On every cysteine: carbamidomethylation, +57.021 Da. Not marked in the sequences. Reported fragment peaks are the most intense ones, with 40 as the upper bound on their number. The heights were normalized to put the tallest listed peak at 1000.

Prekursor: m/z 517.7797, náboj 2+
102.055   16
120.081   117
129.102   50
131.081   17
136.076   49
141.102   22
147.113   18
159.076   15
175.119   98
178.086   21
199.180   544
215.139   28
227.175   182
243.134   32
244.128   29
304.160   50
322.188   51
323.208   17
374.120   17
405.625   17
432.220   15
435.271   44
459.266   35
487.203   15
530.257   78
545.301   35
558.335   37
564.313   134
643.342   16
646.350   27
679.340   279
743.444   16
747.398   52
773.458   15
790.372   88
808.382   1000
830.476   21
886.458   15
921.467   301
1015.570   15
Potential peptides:
1) LLEDEIFR	99%
Mods: none
Calculated mass: 1033.5444 Da
Precursor mass error: +0.4 ppm
Intensity explained: 81%
Bond coverage: 7 of 7
Neutral mass: 1033.545 Da
Assignments:
102.055	immonium E
120.081	immonium F
175.119	y1
199.180	a2
215.139	internal LE-CO
227.175	b2
243.134	internal LE
322.188	y2
374.120	internal EDE
435.271	y3
487.203	internal LEDE
564.313	y4
679.340	y5
790.372	y6-H2O
808.382	y6
921.467	y7

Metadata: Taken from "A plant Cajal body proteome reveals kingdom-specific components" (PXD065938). Material from Nicotiana benthamiana was analysed. Sample conditions: material: leaf nuclear fractions and isolated Cajal bodies; extract: fluorescence-activated sorted nuclei and particles, crosslink reversed; method: label-free, Orbitrap Exploris 480, top20 HCD; pooled peak list. Protease: trypsin. Fragment m/z values are singly charged equivalents where a charge could be assigned, and as recorded otherwise.